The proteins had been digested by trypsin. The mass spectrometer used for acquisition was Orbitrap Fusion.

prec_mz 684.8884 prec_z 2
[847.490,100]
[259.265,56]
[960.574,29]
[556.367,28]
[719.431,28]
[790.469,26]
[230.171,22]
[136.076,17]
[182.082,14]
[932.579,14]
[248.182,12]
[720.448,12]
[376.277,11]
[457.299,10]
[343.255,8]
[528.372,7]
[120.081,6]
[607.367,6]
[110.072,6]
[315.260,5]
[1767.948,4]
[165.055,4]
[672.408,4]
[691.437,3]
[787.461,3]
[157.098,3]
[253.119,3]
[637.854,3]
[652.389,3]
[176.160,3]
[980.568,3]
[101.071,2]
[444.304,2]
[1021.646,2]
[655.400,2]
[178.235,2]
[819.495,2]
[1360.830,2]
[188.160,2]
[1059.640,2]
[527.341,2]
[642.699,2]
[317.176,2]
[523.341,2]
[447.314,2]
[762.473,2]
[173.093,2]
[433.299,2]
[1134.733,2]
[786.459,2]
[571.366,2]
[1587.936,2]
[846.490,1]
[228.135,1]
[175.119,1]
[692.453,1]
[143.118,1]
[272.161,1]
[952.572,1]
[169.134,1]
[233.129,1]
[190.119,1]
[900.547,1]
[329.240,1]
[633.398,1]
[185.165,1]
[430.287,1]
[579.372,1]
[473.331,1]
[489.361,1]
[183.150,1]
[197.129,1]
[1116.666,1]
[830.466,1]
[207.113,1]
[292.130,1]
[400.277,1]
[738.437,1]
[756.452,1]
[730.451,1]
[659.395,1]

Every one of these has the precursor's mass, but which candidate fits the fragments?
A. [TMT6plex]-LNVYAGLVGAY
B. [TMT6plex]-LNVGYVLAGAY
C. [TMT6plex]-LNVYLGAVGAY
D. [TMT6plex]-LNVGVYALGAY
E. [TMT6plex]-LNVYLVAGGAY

[TMT6plex]-LNVYAGLVGAY, listed as A.

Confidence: high, 99%
Ion assignments: 136.076 -> immonium Y, 157.098 -> VG internal, 182.082 -> y1, 228.135 -> VGA internal, 230.171 -> tag ion, 253.119 -> y2, 292.130 -> y3-H2O, 315.260 -> a1, 343.255 -> b1, 457.299 -> b2, 528.372 -> a3, 556.367 -> b3, 691.437 -> a4, 719.431 -> b4, 762.473 -> a5, 790.469 -> b5, 819.495 -> a6, 830.466 -> b6-NH3, 847.490 -> b6, 932.579 -> a7, 960.574 -> b7, 1059.640 -> b8, 1116.666 -> b9